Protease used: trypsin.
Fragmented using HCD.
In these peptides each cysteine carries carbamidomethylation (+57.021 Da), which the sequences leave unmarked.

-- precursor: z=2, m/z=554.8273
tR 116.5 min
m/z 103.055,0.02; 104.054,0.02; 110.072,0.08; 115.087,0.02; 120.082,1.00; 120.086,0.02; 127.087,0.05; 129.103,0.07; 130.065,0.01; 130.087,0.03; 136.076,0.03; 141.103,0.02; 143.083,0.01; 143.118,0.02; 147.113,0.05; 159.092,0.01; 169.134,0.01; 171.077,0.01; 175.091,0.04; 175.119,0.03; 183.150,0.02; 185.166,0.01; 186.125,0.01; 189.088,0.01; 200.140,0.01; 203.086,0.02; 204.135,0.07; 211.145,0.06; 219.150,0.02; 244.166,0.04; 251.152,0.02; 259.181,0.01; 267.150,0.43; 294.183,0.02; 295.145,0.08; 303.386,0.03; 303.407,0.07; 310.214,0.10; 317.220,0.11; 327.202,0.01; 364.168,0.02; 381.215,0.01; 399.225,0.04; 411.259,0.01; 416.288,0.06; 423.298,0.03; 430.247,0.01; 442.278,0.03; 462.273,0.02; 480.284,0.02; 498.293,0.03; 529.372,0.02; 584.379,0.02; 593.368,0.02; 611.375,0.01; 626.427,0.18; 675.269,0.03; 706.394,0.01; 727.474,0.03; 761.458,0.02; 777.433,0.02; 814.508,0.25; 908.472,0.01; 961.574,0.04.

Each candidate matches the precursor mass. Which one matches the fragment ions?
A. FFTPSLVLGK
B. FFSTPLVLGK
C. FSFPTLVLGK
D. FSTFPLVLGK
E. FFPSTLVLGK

B = FFSTPLVLGK. Matched b and y ions: 8 for A, 10 for B, 7 for C, 7 for D and 8 for E.

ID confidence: secure, 99%
Peak labels: 120.082 immonium F, 129.103 y1-H2O+, 130.087 y1-NH3+, 147.113 y1+, 171.077 ST-H2O internal, 183.150 PL-CO internal, 186.125 y2-H2O+, 189.088 ST internal, 204.135 y2+, 211.145 PL internal, 267.150 a2+, 295.145 b2+, 310.214 PLV internal, 317.220 y3+, 364.168 b3-H2O+, 399.225 STPL internal, 411.259 TPLV internal, 416.288 y4+, 423.298 PLVL internal, 529.372 y5+, 626.427 y6+, 727.474 y7+, 814.508 y8+, 961.574 y9+